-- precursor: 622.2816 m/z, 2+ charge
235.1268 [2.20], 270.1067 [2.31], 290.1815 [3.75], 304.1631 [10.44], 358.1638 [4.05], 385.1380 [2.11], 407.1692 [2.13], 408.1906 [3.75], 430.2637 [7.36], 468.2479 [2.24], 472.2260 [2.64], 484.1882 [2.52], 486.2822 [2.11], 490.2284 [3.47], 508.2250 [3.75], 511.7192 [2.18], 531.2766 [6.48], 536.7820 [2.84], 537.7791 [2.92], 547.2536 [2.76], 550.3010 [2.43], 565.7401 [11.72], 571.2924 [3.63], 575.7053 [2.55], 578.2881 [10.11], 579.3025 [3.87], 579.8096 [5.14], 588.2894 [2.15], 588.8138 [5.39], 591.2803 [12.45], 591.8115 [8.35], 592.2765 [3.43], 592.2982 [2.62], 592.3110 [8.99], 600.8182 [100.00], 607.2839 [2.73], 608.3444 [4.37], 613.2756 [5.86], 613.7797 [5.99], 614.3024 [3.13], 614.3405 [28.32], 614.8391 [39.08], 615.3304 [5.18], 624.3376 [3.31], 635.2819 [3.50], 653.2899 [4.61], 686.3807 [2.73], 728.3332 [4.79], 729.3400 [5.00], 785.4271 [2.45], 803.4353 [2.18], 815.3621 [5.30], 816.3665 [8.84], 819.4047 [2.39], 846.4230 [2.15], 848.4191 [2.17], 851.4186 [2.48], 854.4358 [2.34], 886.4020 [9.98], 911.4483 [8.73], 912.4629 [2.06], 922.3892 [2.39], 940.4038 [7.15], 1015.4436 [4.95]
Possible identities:
- LDEASHTADER - firm, 99%
Formula: C49H78N16O22; Calculated mass: 1242.5477 Da; Matched intensity: 24%; Backbone bonds with an ion: 8 of 10; Stretches of unproven order: A8-D9, E10-R11
Peak assignments: 304.16 -> y2 | 490.23 -> y4 | 591.28 -> y5 | 728.33 -> y6 | 815.36 -> y7 | 408.19 -> y7^2+ | 886.40 -> y8 | 1015.44 -> y9 | 508.23 -> y9^2+ | 565.74 -> y10^2+ | 358.16 -> b3 | 653.29 -> b6 | 940.40 -> b9 | 635.28 -> b6-H2O | 922.39 -> b9-H2O | 613.28 -> precursor-H2O^2+ | 613.78 -> precursor-NH3^2+

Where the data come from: Organism(s): Adineta vaga. Experimental condition: material: whole animal soluble protein extract. Proteins were subjected to digestion with trypsin. Recorded on timsTOF Pro.